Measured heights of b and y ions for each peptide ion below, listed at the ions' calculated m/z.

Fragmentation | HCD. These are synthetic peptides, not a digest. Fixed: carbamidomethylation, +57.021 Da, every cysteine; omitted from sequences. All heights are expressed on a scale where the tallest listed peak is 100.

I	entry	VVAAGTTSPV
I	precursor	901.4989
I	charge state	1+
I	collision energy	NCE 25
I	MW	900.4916
#  peak_mz  relative abundance  ion
1  199.144  5  b2
2  215.139  71  y2
3  270.181  15  b3
4  302.171  25  y3
5  341.218  18  b4
6  398.240  20  b5
7  403.219  7  y4
8  499.287  45  b6
9  504.266  11  y5
10  561.288  25  y6
11  600.335  38  b7
12  632.325  34  y7
13  687.367  100  b8
14  703.362  29  y8
15  784.420  3  b9
16  802.430  1  y9

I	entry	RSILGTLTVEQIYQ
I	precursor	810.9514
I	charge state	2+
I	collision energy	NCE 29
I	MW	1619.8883
#  peak_mz  relative abundance  ion
1  147.076  59  y1
2  244.140  1  b2
3  310.140  100  y2
4  357.224  4  b3
5  371.235  1  b7++
6  421.758  7  b8++
7  423.224  6  y3
8  470.309  8  b4
9  471.293  7  b9++
10  527.330  3  b5
11  535.814  21  b10++
12  551.282  3  y4
13  599.843  15  b11++
14  628.378  7  b6
15  656.385  11  b12++
16  680.325  2  y5
17  737.917  1  b13++
18  741.462  15  b7
19  779.393  1  y6
20  842.509  17  b8
21  880.441  1  y7
22  941.578  28  b9
23  1070.620  23  b10
24  1198.679  47  b11
25  1311.763  54  b12
26  1474.826  16  b13

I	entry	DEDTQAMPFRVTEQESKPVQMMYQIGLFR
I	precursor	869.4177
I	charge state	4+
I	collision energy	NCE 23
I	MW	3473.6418
#  peak_mz  relative abundance  ion
1  175.119  6  y1
2  245.077  28  b2
3  322.187  3  y2
4  360.104  21  b3
5  435.271  5  y3
6  448.753  3  y7++
7  461.151  28  b4
8  492.293  51  y4
9  589.210  11  b5
10  605.377  30  y5
11  660.247  37  b6
12  696.317  3  b12++
13  733.436  26  y6
14  741.883  8  y12++
15  773.030  6  b20+++
16  791.288  22  b7
17  805.931  4  y13++
18  814.087  3  y20+++
19  849.447  12  y14++
20  863.110  8  y21+++
21  895.461  100  y22+++
22  913.968  5  y15++
23  914.745  3  b23+++
24  939.141  62  y23+++
25  962.820  74  y24+++
26  977.997  5  y16++
27  995.126  5  b25+++
28  996.952  3  b17++
29  1005.506  33  y25+++
30  1027.539  12  y8
31  1039.189  20  y26+++
32  1042.519  9  y17++
33  1077.531  40  y27+++
34  1093.043  7  y18++
35  1120.546  2  y28+++
36  1142.577  6  y19++
37  1158.580  11  y9
38  1159.042  9  b20++
39  1224.562  8  b21++
40  1286.638  3  y10
41  1290.082  10  b22++
42  1290.578  15  b11
43  1435.643  4  b24++
44  1482.760  13  y12

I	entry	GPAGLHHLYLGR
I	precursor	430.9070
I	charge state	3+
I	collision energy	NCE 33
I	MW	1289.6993
#  peak_mz  relative abundance  ion
1  155.081  36  b2
2  175.119  13  y1
3  226.119  9  b3
4  232.140  6  y2
5  283.140  2  b4
6  345.224  10  y3
7  379.719  35  y6++
8  448.248  50  y7++
9  508.288  47  y4
10  533.301  37  y9++
11  568.820  100  y10++
12  617.346  7  y11++
13  621.372  58  y5
14  670.342  4  b7
15  758.431  66  y6
16  895.490  9  y7

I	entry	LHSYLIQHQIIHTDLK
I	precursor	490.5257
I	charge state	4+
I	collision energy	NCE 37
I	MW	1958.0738
#  peak_mz  relative abundance  ion
1  147.113  53  y1
2  251.150  100  b2
3  260.197  77  y2
4  307.169  5  y5++
5  338.182  21  b3
6  368.877  2  y9+++
7  375.224  13  y3
8  476.271  29  y4
9  496.769  6  b8++
10  501.246  38  b4
11  552.812  21  y9++
12  560.799  22  b9++
13  613.330  33  y5
14  614.330  44  b5
15  617.341  6  b10++
16  673.883  2  b11++
17  726.414  21  y6
18  727.414  12  b6
19  729.925  6  y12++
20  811.457  2  y13++
21  839.499  16  y7
22  855.472  5  b7
23  967.557  9  y8
24  992.531  2  b8
25  1104.616  6  y9

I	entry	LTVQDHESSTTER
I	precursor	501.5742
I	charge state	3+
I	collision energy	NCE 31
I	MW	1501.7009
#  peak_mz  relative abundance  ion
1  175.119  10  y1
2  215.139  18  b2
3  304.162  2  y2
4  405.209  3  y3
5  473.715  15  y8++
6  506.257  6  y4
7  531.228  13  y9++
8  593.289  7  y5
9  595.258  23  y10++
10  644.792  100  y11++
11  680.321  19  y6
12  695.316  82  y12++
13  809.364  15  y7
14  946.422  7  y8
15  1061.449  12  y9

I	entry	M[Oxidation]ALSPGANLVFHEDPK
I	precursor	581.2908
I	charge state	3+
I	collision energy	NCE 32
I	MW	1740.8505
#  peak_mz  relative abundance  ion
1  147.113  14  y1
2  219.080  30  b2
3  244.166  100  y2
4  313.151  2  y5++
5  332.164  25  b3
6  359.193  2  y3
7  419.196  7  b4
8  436.219  3  y7++
9  488.235  2  y4
10  573.270  1  b6
11  613.812  1  y11++
12  625.294  5  y5
13  644.307  1  b7
14  662.338  22  y12++
15  705.854  9  y13++
16  758.350  3  b8
17  772.362  15  y6
18  797.915  1  y15++
19  871.431  10  y7
20  871.434  10  b9
21  1098.558  3  y9
22  1226.616  2  y11
23  1323.669  1  y12

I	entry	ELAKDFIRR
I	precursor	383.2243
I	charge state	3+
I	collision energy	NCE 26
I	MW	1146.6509
#  peak_mz  relative abundance  ion
1  175.119  6  y1
2  243.134  3  b2
3  296.190  35  y4++
4  331.220  1  y2
5  353.703  15  y5++
6  417.751  24  y6++
7  453.269  100  y7++
8  487.277  3  b8++
9  509.811  13  y8++
10  557.293  2  b5
11  591.373  1  y4
12  706.399  1  y5

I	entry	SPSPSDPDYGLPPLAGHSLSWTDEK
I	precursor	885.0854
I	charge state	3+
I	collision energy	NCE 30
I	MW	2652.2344
#  peak_mz  relative abundance  ion
1  147.113  8  y1
2  185.092  39  b2
3  272.124  17  b3
4  276.155  19  y2
5  369.177  1  b4
6  391.182  9  y3
7  456.209  3  b5
8  492.230  7  y4
9  551.762  5  y9++
10  571.236  25  b6
11  580.273  4  y10++
12  615.791  1  y11++
13  672.333  4  y12++
14  678.309  6  y5
15  720.859  10  y13++
16  765.341  13  y6
17  769.386  100  y14++
18  783.316  7  b8
19  825.928  1  y15++
20  854.439  4  y16++
21  878.425  8  y7
22  935.970  4  y17++
23  965.457  18  y8
24  1003.400  13  b10
25  1042.010  10  y19++
26  1102.516  6  y9
27  1116.484  19  b11
28  1159.538  15  y10
29  1191.566  2  y22++
30  1230.575  9  y11
31  1343.659  5  y12
32  1440.712  12  y13
33  1537.765  25  y14

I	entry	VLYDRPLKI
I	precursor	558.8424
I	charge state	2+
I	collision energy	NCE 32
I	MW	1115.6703
#  peak_mz  relative abundance  ion
1  132.102  6  y1
2  213.160  24  b2
3  260.197  7  y2
4  452.766  12  y7++
5  509.308  17  y8++
6  626.435  7  y5
7  647.351  3  b5
8  741.462  16  y6
9  857.488  9  b7
10  904.525  100  y7
11  985.583  9  b8
12  1017.609  23  y8

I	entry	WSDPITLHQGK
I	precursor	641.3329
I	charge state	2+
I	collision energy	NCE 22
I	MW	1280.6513
#  peak_mz  relative abundance  ion
1  147.113  6  y1
2  204.134  9  y2
3  274.119  19  b2
4  332.193  9  y3
5  389.146  52  b3
6  447.264  39  y8++
7  469.252  24  y4
8  486.198  4  b4
9  504.777  63  y9++
10  548.293  19  y10++
11  582.336  10  y5
12  599.282  4  b5
13  683.383  26  y6
14  700.330  3  b6
15  813.414  8  b7
16  893.520  100  y8
17  950.473  4  b8
18  1008.547  36  y9
19  1078.532  4  b9
20  1095.579  17  y10

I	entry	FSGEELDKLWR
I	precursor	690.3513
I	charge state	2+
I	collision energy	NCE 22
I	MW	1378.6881
#  peak_mz  relative abundance  ion
1  175.119  28  y1
2  235.108  24  b2
3  292.129  5  b3
4  361.198  24  y2
5  421.172  18  b4
6  474.282  24  y3
7  480.269  10  y7++
8  544.790  14  y8++
9  550.214  15  b5
10  573.301  100  y9++
11  602.377  65  y4
12  616.817  82  y10++
13  663.298  12  b6
14  717.404  38  y5
15  778.325  34  b7
16  830.488  28  y6
17  906.420  8  b8
18  959.531  29  y7
19  1019.504  13  b9
20  1088.573  4  y8
21  1145.595  20  y9
22  1205.584  11  b10
23  1232.627  3  y10

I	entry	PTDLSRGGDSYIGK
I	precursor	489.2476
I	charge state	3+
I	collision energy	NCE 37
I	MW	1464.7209
#  peak_mz  relative abundance  ion
1  147.113  44  y1
2  159.113  2  y3++
3  199.108  13  b2
4  204.134  100  y2
5  314.135  8  b3
6  317.218  25  y3
7  427.219  2  b4
8  450.215  8  b9++
9  493.731  10  b10++
10  520.262  3  y10++
11  567.314  8  y5
12  576.804  13  y11++
13  634.318  14  y12++
14  684.841  32  y13++
15  796.384  3  y8
16  899.422  10  b9
17  986.454  14  b10
18  1149.517  8  b11

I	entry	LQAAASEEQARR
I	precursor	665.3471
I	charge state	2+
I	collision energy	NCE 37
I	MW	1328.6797
#  peak_mz  relative abundance  ion
1  175.119  62  y1
2  242.150  100  b2
3  313.187  53  b3
4  384.224  10  b4
5  473.739  11  y8++
6  509.257  12  y9++
7  530.316  13  y4
8  544.776  31  y10++
9  608.805  44  y11++
10  659.358  12  y5
11  875.433  19  y7
12  946.470  19  y8
13  1017.507  16  y9
14  1088.544  33  y10
15  1155.575  16  b11